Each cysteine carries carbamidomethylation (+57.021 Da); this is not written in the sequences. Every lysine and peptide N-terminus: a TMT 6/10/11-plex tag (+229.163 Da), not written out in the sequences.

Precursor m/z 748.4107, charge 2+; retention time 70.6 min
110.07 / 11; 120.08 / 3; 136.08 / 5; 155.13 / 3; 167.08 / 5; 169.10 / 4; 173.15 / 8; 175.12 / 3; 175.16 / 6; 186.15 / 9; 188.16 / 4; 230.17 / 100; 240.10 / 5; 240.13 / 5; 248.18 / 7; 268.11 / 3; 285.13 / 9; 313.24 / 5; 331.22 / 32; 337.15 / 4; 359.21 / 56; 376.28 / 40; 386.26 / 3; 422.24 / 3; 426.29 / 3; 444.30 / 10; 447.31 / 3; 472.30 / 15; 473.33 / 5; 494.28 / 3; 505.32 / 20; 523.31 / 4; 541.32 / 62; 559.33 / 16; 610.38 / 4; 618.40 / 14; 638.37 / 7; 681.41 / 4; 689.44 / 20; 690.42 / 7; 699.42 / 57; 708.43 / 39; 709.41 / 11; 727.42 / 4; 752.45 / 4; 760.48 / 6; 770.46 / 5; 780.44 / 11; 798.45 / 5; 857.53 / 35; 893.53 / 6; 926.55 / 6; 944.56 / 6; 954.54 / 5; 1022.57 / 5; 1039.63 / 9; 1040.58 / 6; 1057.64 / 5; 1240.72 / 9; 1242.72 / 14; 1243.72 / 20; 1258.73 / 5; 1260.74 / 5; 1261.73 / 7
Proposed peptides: {"ELS(ph)PAALEK": 0.99}
Formula: C58[13C]8H113N12[15N]2O22P; Share of listed intensity explained: 65%; From protein: Surfeit locus protein 6 (SURF6, O75683); Position in protein: 136-144; Precursor neutral mass: 1494.807 Da
Interpreted peaks:
m/z 376.28: y1 +K
m/z 505.32: y2 +E
m/z 618.40: y3 +L
m/z 689.44: y4 +A
m/z 760.48: y5 +A
m/z 857.53: y6 +P
m/z 359.21: b1 +E
m/z 472.30: b2 +L
m/z 926.55: y7-H3PO4
m/z 1039.63: y8-H3PO4
m/z 541.32: b3-H3PO4
m/z 638.37: b4-H3PO4
m/z 709.41: b5-H3PO4
m/z 780.44: b6-H3PO4
m/z 893.53: b7-H3PO4
m/z 1022.57: b8-H3PO4
m/z 331.22: a1
m/z 444.30: a2
m/z 699.42: precursor-H3PO4^2+
m/z 169.10: internal PA
m/z 240.13: internal PAA
m/z 230.17: cleaved tag

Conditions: The material is from Homo sapiens. The sample: material: biliary tract cancer cells; strain: KKU-100; time: 15 min; extract: Fe(III)-IMAC phosphopeptide enrichment. Protein digestion was performed with trypsin. Instrument = Q Exactive.